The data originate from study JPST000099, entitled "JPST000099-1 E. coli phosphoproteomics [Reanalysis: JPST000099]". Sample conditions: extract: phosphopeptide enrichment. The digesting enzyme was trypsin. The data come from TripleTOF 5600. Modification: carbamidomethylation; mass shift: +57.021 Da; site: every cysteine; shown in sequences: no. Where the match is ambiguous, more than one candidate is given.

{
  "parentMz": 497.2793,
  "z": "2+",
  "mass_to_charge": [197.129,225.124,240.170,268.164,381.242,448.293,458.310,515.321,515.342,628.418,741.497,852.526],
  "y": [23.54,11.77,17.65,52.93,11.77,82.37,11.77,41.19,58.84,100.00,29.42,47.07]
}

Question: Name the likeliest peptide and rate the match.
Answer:
#1 AT(+79.97)LLGLGLR 0.99

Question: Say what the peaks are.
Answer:
b3-H3PO4: 268.16
p-H3PO4 2+: 448.29
y4: 458.31
y5: 515.32
y6: 628.42
y7: 741.50

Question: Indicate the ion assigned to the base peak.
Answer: The signal at m/z 628.418 is annotated y6: the last 6 residues (LGLGLR), charge 1+.

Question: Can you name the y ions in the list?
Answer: y4, y5, y6 and y7.